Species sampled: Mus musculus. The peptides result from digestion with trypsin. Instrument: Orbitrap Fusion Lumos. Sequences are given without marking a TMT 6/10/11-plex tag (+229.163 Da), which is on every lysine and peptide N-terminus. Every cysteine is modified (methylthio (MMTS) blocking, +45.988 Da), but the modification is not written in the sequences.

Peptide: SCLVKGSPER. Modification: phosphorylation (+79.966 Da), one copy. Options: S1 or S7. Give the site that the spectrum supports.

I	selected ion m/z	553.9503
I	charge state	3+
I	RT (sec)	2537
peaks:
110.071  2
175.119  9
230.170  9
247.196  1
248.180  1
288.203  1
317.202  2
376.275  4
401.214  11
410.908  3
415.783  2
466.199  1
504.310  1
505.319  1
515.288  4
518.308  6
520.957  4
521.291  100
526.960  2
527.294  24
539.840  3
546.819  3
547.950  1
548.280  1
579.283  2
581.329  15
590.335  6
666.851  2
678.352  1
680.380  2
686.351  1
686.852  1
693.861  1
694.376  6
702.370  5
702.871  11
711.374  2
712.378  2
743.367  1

b5++ at 518.308, b6++ at 546.819 and b3+ at 579.283 will fit S7 but will not fit S1. The position is S7, as in SCLVKGS[Phospho]PER.

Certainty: very high
Matched peaks:
* 175.119 = y1+
* 230.170 = cleaved tag
* 317.202 = b1+
* 401.214 = y3+
* 466.199 = b2+
* 518.308 = b5++
* 521.291 = precursor-H3PO4+++
* 546.819 = b6++
* 547.950 = precursor-H2O+++
* 548.280 = precursor-NH3+++
* 579.283 = b3+
* 581.329 = b7-H3PO4++
* 678.352 = b4+
* 694.376 = b9-H3PO4++
* 743.367 = b9++